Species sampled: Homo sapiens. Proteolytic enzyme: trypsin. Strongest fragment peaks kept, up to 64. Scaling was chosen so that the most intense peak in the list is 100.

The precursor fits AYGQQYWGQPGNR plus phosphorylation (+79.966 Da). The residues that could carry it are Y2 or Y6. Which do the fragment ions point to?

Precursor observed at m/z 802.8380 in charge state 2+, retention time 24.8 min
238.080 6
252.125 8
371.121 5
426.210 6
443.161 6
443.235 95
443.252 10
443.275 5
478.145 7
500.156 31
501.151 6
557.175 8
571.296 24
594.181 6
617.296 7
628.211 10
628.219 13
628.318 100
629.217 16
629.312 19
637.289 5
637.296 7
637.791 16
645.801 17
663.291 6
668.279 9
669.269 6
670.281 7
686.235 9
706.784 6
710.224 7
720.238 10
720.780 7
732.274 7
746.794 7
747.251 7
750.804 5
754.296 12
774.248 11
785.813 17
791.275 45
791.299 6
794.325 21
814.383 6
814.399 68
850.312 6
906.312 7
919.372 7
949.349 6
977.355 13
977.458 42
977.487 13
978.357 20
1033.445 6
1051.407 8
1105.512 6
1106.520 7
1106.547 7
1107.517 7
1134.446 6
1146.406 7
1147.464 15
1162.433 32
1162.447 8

The modification sits at Y2, so the peptide is AY[+79.9663]GQQYWGQPGNR. Supporting ion data: b4 at 500.156, y11^2 at 645.801 and y8 at 977.458. Fit: Y2, not Y6.

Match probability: 99%
Ions assigned: y4-NH3 = 426.210, y4 = 443.235, b4 = 500.156, int. Y[+79.9663]GQQ = 557.175, y5 = 571.296, y10^2 = 617.296, b5 = 628.211, y6 = 628.318, y11-NH3^2 = 637.289, y11^2 = 645.801, b6-NH3 = 774.248, b6 = 791.275, precursor-NH3^2 = 794.325, y7 = 814.399, b7 = 977.355, y8 = 977.458, y9 = 1105.512, y9+i = 1106.520, y9+2i = 1107.517, a9 = 1134.446, b9 = 1162.433